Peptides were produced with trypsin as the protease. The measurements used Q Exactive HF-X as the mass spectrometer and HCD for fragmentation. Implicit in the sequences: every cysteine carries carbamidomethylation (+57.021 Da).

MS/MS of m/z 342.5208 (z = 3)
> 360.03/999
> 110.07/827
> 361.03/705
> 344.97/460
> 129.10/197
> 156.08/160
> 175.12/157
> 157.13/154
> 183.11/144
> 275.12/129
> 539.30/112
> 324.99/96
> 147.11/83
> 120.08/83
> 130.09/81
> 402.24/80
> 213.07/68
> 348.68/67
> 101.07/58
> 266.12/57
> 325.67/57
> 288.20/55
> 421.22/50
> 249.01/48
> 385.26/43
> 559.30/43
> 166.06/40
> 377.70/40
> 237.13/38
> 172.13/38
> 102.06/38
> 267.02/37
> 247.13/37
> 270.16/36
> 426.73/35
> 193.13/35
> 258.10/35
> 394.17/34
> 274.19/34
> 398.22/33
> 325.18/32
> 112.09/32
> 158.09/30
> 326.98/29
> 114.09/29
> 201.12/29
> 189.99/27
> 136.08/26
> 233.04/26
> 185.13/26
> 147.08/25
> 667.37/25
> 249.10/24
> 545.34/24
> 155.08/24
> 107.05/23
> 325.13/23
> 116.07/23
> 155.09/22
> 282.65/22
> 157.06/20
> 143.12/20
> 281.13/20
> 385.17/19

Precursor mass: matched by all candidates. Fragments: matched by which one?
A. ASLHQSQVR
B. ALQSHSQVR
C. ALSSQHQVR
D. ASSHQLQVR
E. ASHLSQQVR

C, which is ALSSQHQVR.

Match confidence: near certain
Assigned peaks:
175.12 y1 +R
274.19 y2 +V
402.24 y3 +Q
539.30 y4 +H
270.16 y4++
667.37 y5 +Q
377.70 y6++ +S
421.22 y7++ +S
185.13 b2 +AL
158.09 y1-NH3
325.67 y5-NH3++
157.13 a2
101.07 immonium Q
110.07 immonium H
112.09 immonium R-NH3